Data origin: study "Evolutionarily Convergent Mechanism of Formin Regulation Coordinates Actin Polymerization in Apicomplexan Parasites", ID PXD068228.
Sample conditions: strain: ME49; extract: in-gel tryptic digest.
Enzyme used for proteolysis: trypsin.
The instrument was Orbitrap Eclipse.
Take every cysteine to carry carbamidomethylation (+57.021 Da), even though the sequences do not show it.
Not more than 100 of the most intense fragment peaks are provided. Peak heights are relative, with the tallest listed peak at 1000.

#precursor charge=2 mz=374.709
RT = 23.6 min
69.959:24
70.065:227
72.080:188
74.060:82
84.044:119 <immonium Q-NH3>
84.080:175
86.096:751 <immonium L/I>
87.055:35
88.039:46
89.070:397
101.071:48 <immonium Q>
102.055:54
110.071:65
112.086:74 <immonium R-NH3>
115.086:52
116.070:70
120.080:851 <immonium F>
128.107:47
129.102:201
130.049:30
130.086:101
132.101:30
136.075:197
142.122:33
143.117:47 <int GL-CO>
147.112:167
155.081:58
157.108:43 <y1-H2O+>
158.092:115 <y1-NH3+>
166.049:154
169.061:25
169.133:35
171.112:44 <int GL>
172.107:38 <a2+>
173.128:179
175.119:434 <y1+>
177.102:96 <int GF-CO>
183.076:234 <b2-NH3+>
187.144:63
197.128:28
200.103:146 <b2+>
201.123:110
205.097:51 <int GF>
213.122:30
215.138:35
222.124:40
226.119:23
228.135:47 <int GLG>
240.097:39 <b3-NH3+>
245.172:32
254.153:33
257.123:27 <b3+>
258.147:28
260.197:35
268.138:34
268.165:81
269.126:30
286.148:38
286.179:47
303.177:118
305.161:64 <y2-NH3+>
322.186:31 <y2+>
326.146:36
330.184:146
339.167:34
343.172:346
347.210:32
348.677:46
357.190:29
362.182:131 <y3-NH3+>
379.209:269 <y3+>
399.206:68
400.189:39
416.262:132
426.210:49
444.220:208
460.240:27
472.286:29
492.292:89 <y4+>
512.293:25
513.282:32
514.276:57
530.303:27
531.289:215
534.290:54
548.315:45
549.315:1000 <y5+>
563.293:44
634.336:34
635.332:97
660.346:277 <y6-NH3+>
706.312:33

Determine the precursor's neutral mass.
747.403 Da; that is (m/z − 1.00728) times 2.

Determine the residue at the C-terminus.
That is arginine (R).

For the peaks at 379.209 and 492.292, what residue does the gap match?
The residue matching the gap of 113.083 is leucine or isoleucine (L/I), residue mass 113.084.

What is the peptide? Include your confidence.
AQGLGFR
Est. probability: 0.98